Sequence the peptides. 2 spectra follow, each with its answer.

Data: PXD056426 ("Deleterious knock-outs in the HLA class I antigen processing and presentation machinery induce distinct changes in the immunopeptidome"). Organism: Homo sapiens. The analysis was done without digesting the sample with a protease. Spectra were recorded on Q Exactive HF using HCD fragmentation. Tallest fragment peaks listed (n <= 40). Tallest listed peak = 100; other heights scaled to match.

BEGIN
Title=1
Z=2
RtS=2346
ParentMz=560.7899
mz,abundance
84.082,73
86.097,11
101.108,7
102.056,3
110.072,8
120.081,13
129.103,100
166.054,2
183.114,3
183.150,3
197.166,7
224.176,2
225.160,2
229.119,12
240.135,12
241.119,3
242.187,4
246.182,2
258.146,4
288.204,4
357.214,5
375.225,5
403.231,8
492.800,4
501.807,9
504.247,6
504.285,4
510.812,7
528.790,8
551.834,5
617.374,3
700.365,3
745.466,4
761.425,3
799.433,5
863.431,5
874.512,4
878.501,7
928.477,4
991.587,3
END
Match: KEVM[+15.9949]VDDRL
Match probability: 98%
Mods: oxidation on M4
Share of listed intensity explained: 43%
Cleavages seen: 5 of 8
Organism: Homo sapiens
Measured neutral mass: 1119.565 Da
What each peak is: 84.082 K-NH3 immonium; 86.097 L/I immonium; 101.108 a1; 102.056 E immonium; 240.135 b2-H2O; 241.119 b2-NH3; 258.146 b2; 288.204 y2; 357.214 b3; 403.231 y3; 504.247 b4; 528.790 precursor-CH4SO^2; 700.365 y6-CH4SO; 799.433 y7-CH4SO; 863.431 y7; 928.477 y8-CH4SO
Another precursor seems to contribute: KLFEKVKEV (2+, m/z 560.35): 242.187 b2; 375.225 y3; 745.466 b6; 878.501 y7; 991.587 y8

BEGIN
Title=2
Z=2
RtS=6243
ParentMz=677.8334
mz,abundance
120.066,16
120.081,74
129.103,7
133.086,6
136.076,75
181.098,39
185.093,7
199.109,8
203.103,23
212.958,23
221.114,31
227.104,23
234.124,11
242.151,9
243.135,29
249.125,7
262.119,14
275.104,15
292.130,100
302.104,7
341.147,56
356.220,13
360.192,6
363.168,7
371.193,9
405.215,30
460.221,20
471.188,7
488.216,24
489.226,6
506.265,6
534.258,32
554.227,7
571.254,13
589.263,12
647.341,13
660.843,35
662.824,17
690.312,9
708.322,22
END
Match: YQLEIPENFTT
Match probability: 98%
Mods: none
Share of listed intensity explained: 77%
Cleavages seen: 6 of 10
Organism: Homo sapiens
Measured neutral mass: 1353.652 Da
What each peak is: 120.066 y1; 120.081 F immonium; 136.076 Y immonium; 199.109 PE-CO internal; 203.103 y2-H2O; 221.114 y2; 227.104 PE internal; 234.124 NF-CO internal; 242.151 QL internal; 243.135 LE internal; 249.125 FT internal; 262.119 NF internal; 275.104 b2-NH3; 292.130 b2; 341.147 PEN internal; 356.220 LEI internal; 363.168 NFT internal; 371.193 QLE internal; 405.215 b3; 488.216 PENF internal; 506.265 a4; 534.258 b4; 589.263 PENFT internal; 647.341 b5; 690.312 y6-H2O; 708.322 y6